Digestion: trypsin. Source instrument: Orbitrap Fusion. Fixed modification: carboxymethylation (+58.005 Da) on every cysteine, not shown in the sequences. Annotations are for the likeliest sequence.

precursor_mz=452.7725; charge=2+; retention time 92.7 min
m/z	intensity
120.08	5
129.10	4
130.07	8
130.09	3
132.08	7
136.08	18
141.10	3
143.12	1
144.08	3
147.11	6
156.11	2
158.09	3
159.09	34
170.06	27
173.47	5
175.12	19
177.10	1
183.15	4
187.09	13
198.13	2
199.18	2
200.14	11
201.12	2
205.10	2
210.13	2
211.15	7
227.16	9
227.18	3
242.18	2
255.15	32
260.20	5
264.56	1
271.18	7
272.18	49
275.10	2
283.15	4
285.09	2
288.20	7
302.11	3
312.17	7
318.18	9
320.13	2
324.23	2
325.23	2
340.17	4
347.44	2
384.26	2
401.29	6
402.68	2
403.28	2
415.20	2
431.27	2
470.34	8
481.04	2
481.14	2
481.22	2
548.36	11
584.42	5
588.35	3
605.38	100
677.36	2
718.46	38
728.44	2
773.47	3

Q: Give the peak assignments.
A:
175.12: y1 +R
288.20: y2 +L
401.29: y3 +I
548.36: y4 +F
605.38: y5 +G
718.46: y6 +I
158.09: y1-NH3
271.18: y2-NH3
384.26: y3-NH3
588.35: y5-NH3
272.18: a2
177.10: internal-GF-CO
199.18: internal-IL-CO
205.10: internal-GF
227.18: internal-IL
318.18: internal-IGF
120.08: Imm-F
159.09: Imm-W

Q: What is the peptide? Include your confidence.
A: WIGFILR [0.99]

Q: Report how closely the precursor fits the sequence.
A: Theoretical m/z 452.7738; mass error -2.9 ppm.

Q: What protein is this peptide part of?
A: Acid ceramidase (FRG1, A0A8D0NXU0), residues 376 to 382; the same sequence is also encoded elsewhere (other genes: 25).